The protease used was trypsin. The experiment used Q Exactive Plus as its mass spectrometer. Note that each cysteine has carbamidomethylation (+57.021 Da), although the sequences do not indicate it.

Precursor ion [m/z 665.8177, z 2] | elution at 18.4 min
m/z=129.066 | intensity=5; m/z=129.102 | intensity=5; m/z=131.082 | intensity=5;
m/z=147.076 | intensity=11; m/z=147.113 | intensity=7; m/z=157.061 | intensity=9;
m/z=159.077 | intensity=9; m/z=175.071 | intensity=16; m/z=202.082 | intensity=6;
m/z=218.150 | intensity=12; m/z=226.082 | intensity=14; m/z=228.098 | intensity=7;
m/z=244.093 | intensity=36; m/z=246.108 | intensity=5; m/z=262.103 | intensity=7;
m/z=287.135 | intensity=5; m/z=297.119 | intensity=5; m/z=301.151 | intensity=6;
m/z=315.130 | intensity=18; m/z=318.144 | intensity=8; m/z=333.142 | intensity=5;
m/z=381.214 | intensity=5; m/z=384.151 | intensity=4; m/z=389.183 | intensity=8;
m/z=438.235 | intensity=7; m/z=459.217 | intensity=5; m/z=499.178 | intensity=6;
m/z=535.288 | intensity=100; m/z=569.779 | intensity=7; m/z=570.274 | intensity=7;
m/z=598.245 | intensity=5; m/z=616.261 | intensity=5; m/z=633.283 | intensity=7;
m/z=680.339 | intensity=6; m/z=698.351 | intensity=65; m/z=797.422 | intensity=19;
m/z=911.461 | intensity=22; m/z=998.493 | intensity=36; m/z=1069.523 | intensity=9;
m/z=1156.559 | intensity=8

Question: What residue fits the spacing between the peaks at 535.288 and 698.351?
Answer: The gap equals 163.063 and corresponds to tyrosine (Y), which has a residue mass of 163.063.

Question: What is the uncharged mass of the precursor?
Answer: That works out to 1329.621 Da: (m/z − 1.00728) × 2.

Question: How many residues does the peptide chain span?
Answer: Length: 13 residues.

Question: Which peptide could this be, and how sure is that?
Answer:
* SSSASNVYPGYAK, 0.99

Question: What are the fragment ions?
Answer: y1-18 = 129.102, int(SA-28) = 131.082, a2 = 147.076, y1 = 147.113, b2-18 = 157.061, int(SA) = 159.077, b2 = 175.071, int(SN) = 202.082, y2 = 218.150, int(SSA-18) = 228.098, b3-18 = 244.093, int(SSA) = 246.108, b3 = 262.103, int(SNV) = 301.151, b4-18 = 315.130, int(YPG) = 318.144, b4 = 333.142, y3 = 381.214, int(PGYA) = 389.183, y4 = 438.235, y5 = 535.288, y11-18^2 = 569.779, y11-17^2 = 570.274, b7-17 = 616.261, b7 = 633.283, y6 = 698.351, y7 = 797.422, y8 = 911.461, y9 = 998.493, y10 = 1069.523, y11 = 1156.559